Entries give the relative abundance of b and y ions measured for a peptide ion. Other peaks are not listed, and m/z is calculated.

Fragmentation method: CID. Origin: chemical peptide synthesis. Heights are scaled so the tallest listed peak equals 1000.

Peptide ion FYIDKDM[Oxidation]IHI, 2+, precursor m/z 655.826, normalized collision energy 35
269.161;111 [y2]  311.139;296 [b2]  424.223;37 [b3]  500.760;444 [y8++]  529.280;111 [y4]  539.250;185 [b4]
582.292;222 [y9++]  590.279;1000 [b9++]  644.307;111 [y5]  772.402;185 [y6]  782.372;74 [b6]  887.429;296 [y7]
1000.513;296 [y8]  1042.491;185 [b8]

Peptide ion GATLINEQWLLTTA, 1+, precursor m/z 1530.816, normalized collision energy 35
704.398;14 [y6]  827.426;43 [b8]  832.456;43 [y7]  961.499;14 [y8]  1013.505;246 [b9]  1075.542;29 [y9]
1126.589;522 [b10]  1239.673;1000 [b11]  1340.721;913 [b12]  1402.758;14 [y12]  1441.769;739 [b13]  1473.795;72 [y13]

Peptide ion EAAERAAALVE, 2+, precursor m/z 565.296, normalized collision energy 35
201.087;20 [b2]  247.129;220 [y2]  272.124;10 [b3]  360.213;60 [y3]  365.216;20 [y7++]  385.693;20 [b8++]
401.167;50 [b4]  429.738;20 [y8++]  431.250;110 [y4]  442.235;340 [b9++]  465.256;30 [y9++]  491.769;1000 [b10++]
500.775;330 [y10++]  502.287;90 [y5]  557.268;300 [b5]  573.324;20 [y6]  628.305;40 [b6]  699.342;140 [b7]
729.425;40 [y7]  770.379;130 [b8]  858.468;20 [y8]  883.463;390 [b9]  929.505;30 [y9]  982.532;140 [b10]
1000.542;30 [y10]

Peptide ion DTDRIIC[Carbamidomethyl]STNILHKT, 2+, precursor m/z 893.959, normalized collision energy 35
385.219;40 [y3]  488.210;10 [b4]  498.303;30 [y4]  588.769;30 [b10++]  601.294;20 [b5]  611.388;10 [y5]
645.311;50 [b11++]  701.853;20 [b12++]  714.378;50 [b6]  725.430;20 [y6]  728.409;80 [y12++]  770.383;210 [b13++]
785.922;30 [y13++]  826.478;30 [y7]  834.430;1000 [b14++]  836.446;230 [y14++]  874.409;20 [b7]  913.510;10 [y8]
961.441;20 [b8]  1062.488;10 [b9]  1073.541;30 [y9]  1176.531;40 [b10]  1289.615;120 [b11]  1299.709;10 [y11]
1402.699;310 [b12]  1539.758;50 [b13]

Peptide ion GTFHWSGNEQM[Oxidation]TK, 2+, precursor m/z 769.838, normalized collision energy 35
395.196;53 [y3]  443.204;290 [b4]  444.193;79 [b8++]  523.254;105 [y4]  617.269;421 [y10++]  629.283;579 [b5]
652.297;79 [y5]  690.804;237 [y11++]  696.786;26 [b12++]  716.315;263 [b6]  741.328;26 [y12++]  823.361;342 [y7]
887.379;53 [b8]  910.393;1000 [y8]  1016.422;184 [b9]  1096.473;842 [y9]  1144.481;105 [b10]  1233.532;53 [y10]
1291.516;53 [b11]  1392.564;26 [b12]

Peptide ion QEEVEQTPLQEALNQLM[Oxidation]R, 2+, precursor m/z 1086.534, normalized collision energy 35
322.154;10 [y2]  387.151;20 [b3]  435.238;50 [y3]  486.219;30 [b4]  563.297;80 [y4]  615.262;40 [b5]
664.853;20 [y11++]  677.340;190 [y5]  715.377;10 [y12++]  743.321;40 [b6]  779.406;20 [y13++]  790.424;120 [y6]
844.368;140 [b7]  861.461;190 [y7]  893.462;30 [y15++]  941.421;10 [b8]  957.983;50 [y16++]  990.504;210 [y8]
1022.504;20 [y17++]  1054.505;160 [b9]  1118.562;110 [y9]  1182.564;40 [b10]  1231.646;30 [y10]  1311.606;100 [b11]
1328.699;1000 [y11]  1382.643;30 [b12]  1429.747;330 [y12]  1495.728;60 [b13]  1557.805;80 [y13]  1609.770;20 [b14]
1686.848;80 [y14]  1737.829;10 [b15]  1785.916;20 [y15]  1997.948;10 [b17]

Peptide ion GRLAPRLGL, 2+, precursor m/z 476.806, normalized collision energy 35
189.123;167 [y2]  214.130;278 [b2]  326.206;667 [b6++]  327.214;56 [b3]  370.245;56 [y7++]  382.748;111 [b7++]
398.251;444 [b4]  411.259;111 [b8++]  448.295;111 [y8++]  458.309;111 [y4]  555.361;944 [y5]  626.398;833 [y6]
739.482;1000 [y7]

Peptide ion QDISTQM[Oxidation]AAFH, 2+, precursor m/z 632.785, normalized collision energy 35
244.093;121 [b2]  303.145;212 [y2]  357.177;333 [b3]  360.660;61 [y6++]  374.182;303 [y3]  411.184;91 [y7++]
444.209;61 [b4]  445.219;424 [y4]  454.700;485 [y8++]  511.242;303 [y9++]  545.257;91 [b5]  568.756;91 [y10++]
592.255;727 [y5]  673.315;61 [b6]  720.313;333 [y6]  820.351;61 [b7]  821.361;455 [y7]  891.388;151 [b8]
908.393;1000 [y8]  962.425;91 [b9]  1021.477;273 [y9]  1109.493;151 [b10]

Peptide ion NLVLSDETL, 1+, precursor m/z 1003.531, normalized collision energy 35
327.203;90 [b3]  440.287;110 [b4]  527.319;80 [b5]  564.251;60 [y5]  642.346;160 [b6]  677.335;400 [y6]
771.388;390 [b7]  776.404;210 [y7]  872.436;1000 [b8]  889.488;10 [y8]

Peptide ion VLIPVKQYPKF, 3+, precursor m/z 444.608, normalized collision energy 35
166.086;60 [y1]  213.160;250 [b2]  325.734;20 [b6++]  326.244;100 [b3]  391.234;30 [y3]  405.729;20 [y6++]
423.297;30 [b4]  503.790;840 [y8++]  554.297;20 [y4]  560.332;1000 [y9++]  583.868;340 [b10++]  616.874;280 [y10++]

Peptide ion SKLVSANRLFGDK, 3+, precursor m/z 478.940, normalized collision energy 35
216.134;60 [b2]  329.218;30 [b3]  428.287;20 [b4]  460.751;20 [y8++]  466.230;10 [y4]  504.267;80 [y9++]
553.801;220 [y10++]  579.314;20 [y5]  610.343;1000 [y11++]  644.854;40 [b12++]

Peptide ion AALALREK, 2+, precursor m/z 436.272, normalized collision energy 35
143.081;60 [b2]  147.113;60 [y1]  256.166;200 [b3]  276.155;20 [y2]  298.698;70 [b6++]  308.692;50 [y5++]
327.203;130 [b4]  363.219;20 [b7++]  365.235;1000 [y6++]  400.753;290 [y7++]  432.257;20 [y3]  545.341;360 [y4]
596.388;70 [b6]  616.378;540 [y5]  725.430;160 [b7]  729.462;210 [y6]

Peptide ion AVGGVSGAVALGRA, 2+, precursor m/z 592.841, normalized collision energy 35
171.113;10 [b2]  228.134;50 [b3]  246.156;40 [y2]  285.156;150 [b4]  303.178;340 [y3]  329.206;10 [y7++]
357.716;20 [y8++]  384.224;290 [b5]  401.233;20 [y9++]  416.262;260 [y4]  450.767;20 [y10++]  471.256;160 [b6]
479.277;90 [y11++]  487.299;540 [y5]  507.788;160 [y12++]  528.278;160 [b7]  548.317;1000 [b13++]  557.322;140 [y13++]
586.367;170 [y6]  599.315;60 [b8]  657.404;140 [y7]  698.383;230 [b9]  714.426;390 [y8]  769.420;210 [b10]
801.458;990 [y9]  882.504;340 [b11]  900.526;80 [y10]  939.526;80 [b12]  957.548;40 [y11]  1014.569;300 [y12]

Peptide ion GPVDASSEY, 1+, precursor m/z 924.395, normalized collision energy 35
311.124;10 [y2]  369.177;150 [b4]  398.156;20 [y3]  440.214;220 [b5]  485.188;30 [y4]  527.246;180 [b6]
556.225;60 [y5]  614.278;180 [b7]  671.252;170 [y6]  743.321;1000 [b8]  770.320;20 [y7]  867.373;20 [y8]